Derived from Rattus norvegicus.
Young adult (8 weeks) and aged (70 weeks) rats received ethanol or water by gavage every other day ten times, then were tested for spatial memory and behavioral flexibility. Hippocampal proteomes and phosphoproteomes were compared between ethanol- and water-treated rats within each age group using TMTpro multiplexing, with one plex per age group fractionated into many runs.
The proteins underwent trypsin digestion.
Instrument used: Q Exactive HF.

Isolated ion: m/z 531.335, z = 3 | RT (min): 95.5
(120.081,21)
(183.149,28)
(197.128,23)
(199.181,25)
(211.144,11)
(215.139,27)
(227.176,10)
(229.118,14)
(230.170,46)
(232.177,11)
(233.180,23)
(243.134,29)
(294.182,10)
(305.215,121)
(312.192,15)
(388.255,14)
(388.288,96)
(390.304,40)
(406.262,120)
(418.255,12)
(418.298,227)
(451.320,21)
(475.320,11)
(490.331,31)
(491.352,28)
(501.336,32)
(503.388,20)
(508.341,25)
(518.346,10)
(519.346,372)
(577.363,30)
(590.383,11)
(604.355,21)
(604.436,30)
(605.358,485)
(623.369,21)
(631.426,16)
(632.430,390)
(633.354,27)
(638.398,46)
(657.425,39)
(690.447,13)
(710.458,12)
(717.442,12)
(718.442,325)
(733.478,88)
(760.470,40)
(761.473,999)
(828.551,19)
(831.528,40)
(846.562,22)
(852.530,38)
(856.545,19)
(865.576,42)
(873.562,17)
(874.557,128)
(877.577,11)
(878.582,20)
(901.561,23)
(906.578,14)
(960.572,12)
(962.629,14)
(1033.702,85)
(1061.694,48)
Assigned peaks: no ion series assigned
Possible sequences: unassigned
Measured neutral mass: 1590.983 Da